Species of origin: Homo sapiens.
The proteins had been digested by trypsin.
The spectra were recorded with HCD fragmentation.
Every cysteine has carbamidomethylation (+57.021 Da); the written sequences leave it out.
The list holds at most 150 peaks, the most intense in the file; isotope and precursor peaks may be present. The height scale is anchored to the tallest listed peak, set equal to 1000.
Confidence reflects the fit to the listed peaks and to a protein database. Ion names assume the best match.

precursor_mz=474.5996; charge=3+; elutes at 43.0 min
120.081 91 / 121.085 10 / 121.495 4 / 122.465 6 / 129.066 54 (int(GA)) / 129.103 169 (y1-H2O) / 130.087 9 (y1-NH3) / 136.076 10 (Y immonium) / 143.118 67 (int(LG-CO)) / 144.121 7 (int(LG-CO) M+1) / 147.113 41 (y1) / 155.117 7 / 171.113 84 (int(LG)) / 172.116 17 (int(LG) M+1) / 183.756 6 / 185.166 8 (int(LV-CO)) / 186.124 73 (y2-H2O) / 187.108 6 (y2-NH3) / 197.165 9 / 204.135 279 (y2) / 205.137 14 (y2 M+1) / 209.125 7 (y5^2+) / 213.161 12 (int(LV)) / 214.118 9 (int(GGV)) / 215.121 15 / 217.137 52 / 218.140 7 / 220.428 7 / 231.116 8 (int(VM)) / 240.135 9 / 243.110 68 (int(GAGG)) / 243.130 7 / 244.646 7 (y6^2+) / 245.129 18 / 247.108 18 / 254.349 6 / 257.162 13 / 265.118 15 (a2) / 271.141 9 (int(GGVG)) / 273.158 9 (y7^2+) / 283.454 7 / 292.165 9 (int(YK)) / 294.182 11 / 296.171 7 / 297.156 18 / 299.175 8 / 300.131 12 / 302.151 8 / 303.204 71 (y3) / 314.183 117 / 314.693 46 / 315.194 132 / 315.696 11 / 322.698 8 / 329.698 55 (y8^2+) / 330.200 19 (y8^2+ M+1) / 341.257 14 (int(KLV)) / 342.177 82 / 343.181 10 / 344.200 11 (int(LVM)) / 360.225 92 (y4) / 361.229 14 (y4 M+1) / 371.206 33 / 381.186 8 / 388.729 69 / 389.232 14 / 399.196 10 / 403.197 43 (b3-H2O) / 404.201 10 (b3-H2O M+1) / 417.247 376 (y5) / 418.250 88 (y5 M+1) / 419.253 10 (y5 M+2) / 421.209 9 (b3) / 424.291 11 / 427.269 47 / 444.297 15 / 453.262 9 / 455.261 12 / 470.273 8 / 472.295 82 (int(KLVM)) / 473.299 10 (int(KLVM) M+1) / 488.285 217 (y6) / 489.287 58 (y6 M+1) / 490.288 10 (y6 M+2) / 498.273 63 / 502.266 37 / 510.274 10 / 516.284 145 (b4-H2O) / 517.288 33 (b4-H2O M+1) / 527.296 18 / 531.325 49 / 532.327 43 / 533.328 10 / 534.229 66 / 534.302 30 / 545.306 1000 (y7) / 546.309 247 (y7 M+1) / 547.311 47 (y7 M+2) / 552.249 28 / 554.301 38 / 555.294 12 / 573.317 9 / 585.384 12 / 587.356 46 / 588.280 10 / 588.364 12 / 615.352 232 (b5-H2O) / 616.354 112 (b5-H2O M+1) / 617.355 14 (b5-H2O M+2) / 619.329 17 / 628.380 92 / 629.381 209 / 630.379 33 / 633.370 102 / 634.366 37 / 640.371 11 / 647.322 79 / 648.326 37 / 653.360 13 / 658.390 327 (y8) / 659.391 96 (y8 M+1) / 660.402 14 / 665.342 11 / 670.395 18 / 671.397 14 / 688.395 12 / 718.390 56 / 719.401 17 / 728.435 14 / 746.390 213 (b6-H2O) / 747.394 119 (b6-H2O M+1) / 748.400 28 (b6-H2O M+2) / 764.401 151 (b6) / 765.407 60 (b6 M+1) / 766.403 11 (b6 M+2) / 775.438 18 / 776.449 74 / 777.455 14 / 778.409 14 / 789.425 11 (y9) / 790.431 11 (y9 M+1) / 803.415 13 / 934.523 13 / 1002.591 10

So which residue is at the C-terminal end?
K = lysine.

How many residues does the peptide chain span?
Its length is 14 residues.

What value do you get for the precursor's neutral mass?
1420.777 Da, where the mass equals 3 times (m/z − 1.00728).

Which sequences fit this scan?
EYKLVMLGAGGVGK
P(correct): 99%

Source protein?
GTP-binding protein Rit1 (RIT1, Q92963), residues 21 to 34.

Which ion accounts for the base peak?
Assignment for m/z 545.306: y7, i.e. the last 7 residues (GAGGVGK), charge 1+.